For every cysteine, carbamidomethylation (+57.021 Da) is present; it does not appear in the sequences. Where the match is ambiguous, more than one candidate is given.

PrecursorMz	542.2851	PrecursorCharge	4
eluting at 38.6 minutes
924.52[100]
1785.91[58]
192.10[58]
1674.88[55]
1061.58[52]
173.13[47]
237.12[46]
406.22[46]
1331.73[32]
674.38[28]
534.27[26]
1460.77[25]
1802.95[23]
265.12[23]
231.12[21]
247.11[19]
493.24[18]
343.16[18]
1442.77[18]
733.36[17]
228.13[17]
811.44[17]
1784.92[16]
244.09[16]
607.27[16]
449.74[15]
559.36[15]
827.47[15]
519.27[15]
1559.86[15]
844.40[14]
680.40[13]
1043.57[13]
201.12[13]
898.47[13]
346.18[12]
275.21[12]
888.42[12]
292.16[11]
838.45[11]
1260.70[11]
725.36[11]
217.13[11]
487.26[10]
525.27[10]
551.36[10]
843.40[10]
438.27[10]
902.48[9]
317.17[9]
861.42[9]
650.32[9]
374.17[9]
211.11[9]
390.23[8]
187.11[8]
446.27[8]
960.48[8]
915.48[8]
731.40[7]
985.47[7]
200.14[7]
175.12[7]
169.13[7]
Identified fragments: 275.21 is y2 +KK, 438.27 is y3 +Y, 551.36 is y4 +L, 680.40 is y5 +E, 827.47 is y6 +F, 924.52 is y7 +P, 1061.58 is y8 +H, 1260.70 is y10 +AK, 1331.73 is y11 +A, 1460.77 is y12 +E, 1559.86 is y13 +V, 1674.88 is y14 +D, 1802.95 is y15 +Q, 265.12 is b2 +YT, 607.27 is b5 +VQD, 1043.57 is y8-H2O, 1442.77 is y12-H2O, 1784.92 is y15-H2O, 1785.91 is y15-NH3, 247.11 is b2-H2O, 346.18 is b3-H2O, 888.42 is b8-H2O, 237.12 is a2, 173.13 is internal TV-CO, 200.14 is internal AK, 201.12 is internal TV, 228.13 is internal VQ, 244.09 is internal QD, 292.16 is internal YK, 343.16 is internal VQD, 374.17 is internal PFE, 487.26 is internal PFEL, 650.32 is internal PFELY
Peptide: YTVQDVEAAKHPFELYKK (0.99)
PTMs: none
Calculated monoisotopic mass: 2165.1157 Da
Mass error: -2.0 ppm
Intensity explained: 62%
Organism: Sordaria macrospora
Neutral mass: 2165.111 Da
Stretches of unproven order: Y1-T2, A9-K10

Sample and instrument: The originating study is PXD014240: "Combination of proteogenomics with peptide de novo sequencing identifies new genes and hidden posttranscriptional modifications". The sample was obtained from Sordaria macrospora. Recorded for this sample: strain: R19027 (wild type); genotype: wild type; genome: PRJNA391581; material: mycelium; time: 7 days; medium: BMM liquid medium; method: trypsin digestion, pH 8. Digest: trypsin.